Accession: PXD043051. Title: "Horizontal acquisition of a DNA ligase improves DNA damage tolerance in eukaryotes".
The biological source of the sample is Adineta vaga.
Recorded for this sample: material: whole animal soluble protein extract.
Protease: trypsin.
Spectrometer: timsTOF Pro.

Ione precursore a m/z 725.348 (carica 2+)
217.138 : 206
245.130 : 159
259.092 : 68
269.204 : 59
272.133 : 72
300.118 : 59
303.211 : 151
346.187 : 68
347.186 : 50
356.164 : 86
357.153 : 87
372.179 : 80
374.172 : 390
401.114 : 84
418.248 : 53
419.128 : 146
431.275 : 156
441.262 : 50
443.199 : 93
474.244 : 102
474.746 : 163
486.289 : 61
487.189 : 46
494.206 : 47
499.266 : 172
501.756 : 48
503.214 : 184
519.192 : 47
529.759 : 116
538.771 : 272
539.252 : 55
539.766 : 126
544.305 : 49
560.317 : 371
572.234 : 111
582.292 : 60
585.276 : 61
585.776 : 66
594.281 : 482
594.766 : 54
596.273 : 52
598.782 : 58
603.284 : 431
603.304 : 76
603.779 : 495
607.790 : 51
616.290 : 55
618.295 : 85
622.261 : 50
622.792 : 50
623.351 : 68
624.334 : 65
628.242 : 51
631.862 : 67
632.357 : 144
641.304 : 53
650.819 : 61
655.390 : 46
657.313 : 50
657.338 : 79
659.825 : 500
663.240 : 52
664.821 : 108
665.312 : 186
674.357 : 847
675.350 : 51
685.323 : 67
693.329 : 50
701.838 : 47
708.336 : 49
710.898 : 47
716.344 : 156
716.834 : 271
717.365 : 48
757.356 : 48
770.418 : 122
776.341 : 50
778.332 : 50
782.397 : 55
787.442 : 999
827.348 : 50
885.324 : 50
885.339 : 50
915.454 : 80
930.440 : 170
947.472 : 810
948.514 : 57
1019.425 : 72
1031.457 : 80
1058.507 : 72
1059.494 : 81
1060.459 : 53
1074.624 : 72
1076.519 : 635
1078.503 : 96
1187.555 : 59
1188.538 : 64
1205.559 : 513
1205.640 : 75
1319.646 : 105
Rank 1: MLEEC[Carbamidomethyl]LNKQER, probability 99%
Mods: carbamidomethylation on C5
Elemental formula: C58H100N18O21S2
Calculated mass: 1448.6752 Da
Explained intensity: 61%
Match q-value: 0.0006
Order not shown by the fragments: K8-R11
Peaks accounted for: 560.317 (y4), 674.357 (y5), 787.442 (y6), 947.472 (y7), 474.244 (y7^2), 1076.519 (y8), 538.771 (y8^2), 1205.559 (y9), 603.284 (y9^2), 659.825 (y10^2), 245.130 (b2), 374.172 (b3), 503.214 (b4), 663.240 (b5), 776.341 (b6), 657.338 (y5-NH3), 770.418 (y6-NH3), 930.440 (y7-NH3), 1058.507 (y8-H2O), 1059.494 (y8-NH3), 529.759 (y8-H2O^2), 1187.555 (y9-H2O), 1188.538 (y9-NH3), 594.281 (y9-H2O^2), 594.766 (y9-NH3^2), 650.819 (y10-H2O^2), 356.164 (b3-H2O), 217.138 (a2), 716.344 (prec-H2O^2), 716.834 (prec-NH3^2), 259.092 (int(EE)), 372.179 (int(LEE))